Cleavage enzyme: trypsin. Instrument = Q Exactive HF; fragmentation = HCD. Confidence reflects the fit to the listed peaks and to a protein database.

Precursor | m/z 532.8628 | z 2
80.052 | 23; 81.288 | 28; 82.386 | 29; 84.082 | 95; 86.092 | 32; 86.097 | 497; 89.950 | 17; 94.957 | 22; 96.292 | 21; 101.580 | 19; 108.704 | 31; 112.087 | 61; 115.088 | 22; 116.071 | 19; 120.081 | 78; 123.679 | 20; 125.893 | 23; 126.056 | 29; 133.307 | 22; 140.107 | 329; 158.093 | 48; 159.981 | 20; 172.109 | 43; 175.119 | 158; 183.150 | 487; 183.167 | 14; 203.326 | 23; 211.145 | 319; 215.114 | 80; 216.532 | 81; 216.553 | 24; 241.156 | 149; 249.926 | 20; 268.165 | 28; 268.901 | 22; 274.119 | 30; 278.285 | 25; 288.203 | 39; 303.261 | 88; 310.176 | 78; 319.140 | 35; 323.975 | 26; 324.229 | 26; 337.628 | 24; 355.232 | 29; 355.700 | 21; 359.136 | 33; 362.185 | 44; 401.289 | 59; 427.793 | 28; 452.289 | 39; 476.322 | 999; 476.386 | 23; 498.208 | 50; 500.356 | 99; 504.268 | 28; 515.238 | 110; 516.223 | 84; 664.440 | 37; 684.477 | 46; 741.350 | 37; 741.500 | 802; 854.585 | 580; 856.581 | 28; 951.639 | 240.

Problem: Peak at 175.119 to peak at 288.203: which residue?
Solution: With a residue mass of 113.084, leucine or isoleucine (L/I) matches the gap of 113.084.

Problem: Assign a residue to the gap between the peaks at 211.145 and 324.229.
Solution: A difference of 113.084 is observed; it matches leucine or isoleucine (L/I), residue mass 113.084.

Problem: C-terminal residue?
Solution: R = arginine.

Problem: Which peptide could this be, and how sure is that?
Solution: IPLGK(prop)VLLR
ID confidence: very likely

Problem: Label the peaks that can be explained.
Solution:
476.322 y8²⁺
741.500 y6
854.585 y7
86.097 Imm-L/I
183.150 a2
211.145 b2
951.639 y8
175.119 y1
500.356 y4
112.087 Imm-R-NH3
401.289 y3
158.093 y1-NH3
684.477 y5
452.289 internal PLGK(prop)
288.203 y2
664.440 b6
268.165 internal PLG
427.793 y7²⁺
324.229 b3

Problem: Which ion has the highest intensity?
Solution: Ion y8²⁺ is the peak at m/z 476.322: the last 8 residues (PLGKVLLR), charge 2+.

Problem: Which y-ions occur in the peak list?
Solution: y1, y2, y3, y4, y5, y6, y7 and y8.